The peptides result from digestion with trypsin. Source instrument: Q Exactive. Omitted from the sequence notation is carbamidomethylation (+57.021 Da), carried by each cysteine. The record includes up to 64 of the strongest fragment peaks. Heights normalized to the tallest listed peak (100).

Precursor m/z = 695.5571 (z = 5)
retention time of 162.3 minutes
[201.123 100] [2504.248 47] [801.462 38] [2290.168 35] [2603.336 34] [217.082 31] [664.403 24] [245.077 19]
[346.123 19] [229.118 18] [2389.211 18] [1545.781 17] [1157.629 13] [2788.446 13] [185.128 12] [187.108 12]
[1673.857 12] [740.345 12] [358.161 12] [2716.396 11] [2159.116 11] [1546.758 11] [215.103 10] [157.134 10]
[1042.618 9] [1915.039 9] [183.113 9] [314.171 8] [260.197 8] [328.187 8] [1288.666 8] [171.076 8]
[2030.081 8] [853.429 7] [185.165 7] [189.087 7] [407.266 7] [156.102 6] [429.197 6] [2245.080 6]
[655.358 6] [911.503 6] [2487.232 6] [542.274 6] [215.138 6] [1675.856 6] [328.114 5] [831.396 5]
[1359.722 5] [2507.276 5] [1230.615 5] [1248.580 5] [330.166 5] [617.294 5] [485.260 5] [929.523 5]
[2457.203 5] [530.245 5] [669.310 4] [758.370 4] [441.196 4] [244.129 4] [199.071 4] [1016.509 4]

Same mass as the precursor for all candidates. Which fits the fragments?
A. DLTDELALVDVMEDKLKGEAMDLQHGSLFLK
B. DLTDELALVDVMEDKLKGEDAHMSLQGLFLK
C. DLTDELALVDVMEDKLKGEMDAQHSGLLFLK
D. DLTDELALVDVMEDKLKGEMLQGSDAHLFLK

Answer A: DLTDELALVDVMEDKLKGEAMDLQHGSLFLK. b and y ions matched to peaks: 22 for A, 16 for B, 17 for C and 17 for D.

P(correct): 99%
Peak labels: 157.134 internal LA-CO | 185.128 internal LA | 187.108 internal VD-CO | 189.087 internal TD-CO | 199.071 internal TD-H2O | 201.123 a2+ | 215.103 internal VD | 215.138 internal LT | 217.082 internal TD | 229.118 b2+ | 244.129 internal DK | 245.077 internal DE | 260.197 y2+ | 314.171 internal ELA | 328.114 internal TDE-H2O | 328.187 internal LVD | 330.166 b3+ | 346.123 internal TDE | 358.161 internal DEL | 407.266 y3+ | 429.197 internal DELA | 664.403 y6+ | 669.310 b6-H2O+ | 740.345 b7-H2O+ | 758.370 b7+ | 801.462 y7+ | 853.429 b8-H2O+ | 911.503 y8-H2O+ | 929.523 y8+ | 1042.618 y9+ | 1157.629 y10+ | 1288.666 y11+ | 1359.722 y12+ | 1545.781 y14+ | 1673.857 y15+ | 1915.039 y17+ | 2030.081 y18+ | 2159.116 y19+ | 2290.168 y20+ | 2389.211 y21+ | 2487.232 y22-NH3+ | 2504.248 y22+ | 2603.336 y23+ | 2716.396 y24+